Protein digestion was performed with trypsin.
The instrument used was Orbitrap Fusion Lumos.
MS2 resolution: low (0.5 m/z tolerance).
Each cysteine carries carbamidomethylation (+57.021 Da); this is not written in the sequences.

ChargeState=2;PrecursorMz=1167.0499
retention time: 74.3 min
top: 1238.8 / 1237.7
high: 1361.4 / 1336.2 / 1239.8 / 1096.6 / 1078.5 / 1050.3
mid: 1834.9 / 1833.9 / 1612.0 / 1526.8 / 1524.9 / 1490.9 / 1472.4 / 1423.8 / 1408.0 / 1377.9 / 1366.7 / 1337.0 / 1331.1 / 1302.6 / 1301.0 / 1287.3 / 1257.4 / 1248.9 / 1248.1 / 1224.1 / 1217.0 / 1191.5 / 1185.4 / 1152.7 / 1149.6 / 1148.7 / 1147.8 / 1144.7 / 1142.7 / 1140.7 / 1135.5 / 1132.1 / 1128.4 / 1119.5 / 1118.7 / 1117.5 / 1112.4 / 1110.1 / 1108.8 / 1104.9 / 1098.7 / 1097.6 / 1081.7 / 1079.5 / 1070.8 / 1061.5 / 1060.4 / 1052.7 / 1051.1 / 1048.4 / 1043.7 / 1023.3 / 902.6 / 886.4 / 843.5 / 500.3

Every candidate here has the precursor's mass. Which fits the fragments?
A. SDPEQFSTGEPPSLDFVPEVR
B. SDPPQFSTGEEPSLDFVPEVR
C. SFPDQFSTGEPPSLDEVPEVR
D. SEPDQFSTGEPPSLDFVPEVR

Answer: C

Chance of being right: 0.99
Assigned peaks:
500.3,y4+
843.5,y7+
1043.7,y9+
1050.3,y19++
1078.5,b10-H2O+
1096.6,b10+
1097.6,b10+ M+1
1140.7,y10+
1237.7,y11+
1238.8,y11+ M+1
1366.7,y12+
1423.8,y13+
1490.9,b14+
1524.9,y14+
1612.0,y15+
1833.9,b17+
1834.9,b17+ M+1